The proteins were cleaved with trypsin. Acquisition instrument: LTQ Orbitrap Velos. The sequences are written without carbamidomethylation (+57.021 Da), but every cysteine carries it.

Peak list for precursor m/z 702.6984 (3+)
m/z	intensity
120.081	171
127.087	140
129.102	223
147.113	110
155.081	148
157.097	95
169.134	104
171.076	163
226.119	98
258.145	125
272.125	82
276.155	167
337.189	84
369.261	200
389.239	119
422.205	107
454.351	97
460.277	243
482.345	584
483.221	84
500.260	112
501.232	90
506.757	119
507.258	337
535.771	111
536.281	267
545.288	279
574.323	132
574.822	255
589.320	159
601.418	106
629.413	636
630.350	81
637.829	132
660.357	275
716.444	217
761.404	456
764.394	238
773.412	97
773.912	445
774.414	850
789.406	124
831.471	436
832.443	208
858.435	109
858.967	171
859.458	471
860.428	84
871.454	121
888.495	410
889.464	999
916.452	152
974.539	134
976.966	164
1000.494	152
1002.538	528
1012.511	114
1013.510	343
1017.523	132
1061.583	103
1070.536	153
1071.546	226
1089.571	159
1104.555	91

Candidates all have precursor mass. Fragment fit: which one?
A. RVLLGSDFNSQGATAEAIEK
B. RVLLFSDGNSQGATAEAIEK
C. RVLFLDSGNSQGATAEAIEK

Pick B, RVLLFSDGNSQGATAEAIEK. Matched b and y ions by option: 18 for A, 21 for B and 19 for C.

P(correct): 99%
Fragment matches: 147.11: y1+, 276.16: y2+, 389.24: y3+, 460.28: y4+, 589.32: y5+, 660.36: y6+, 761.40: y7+, 832.44: y8+, 889.46: y9+, 1017.52: y10+, 1104.56: y11+, 369.26: b3+, 482.35: b4+, 629.41: b5+, 716.44: b6+, 831.47: b7+, 888.50: b8+, 1002.54: b9+, 1089.57: b10+, 545.29: b10++, 637.83: b12++, 129.10: y1-H2O+, 258.15: y2-H2O+, 1000.49: y10-NH3+, 500.26: y10-H2O++, 120.08: b2-NH3++, 536.28: b10-H2O++, 454.35: a4+, 601.42: a5+, 974.54: a9+, 272.13: internal AEA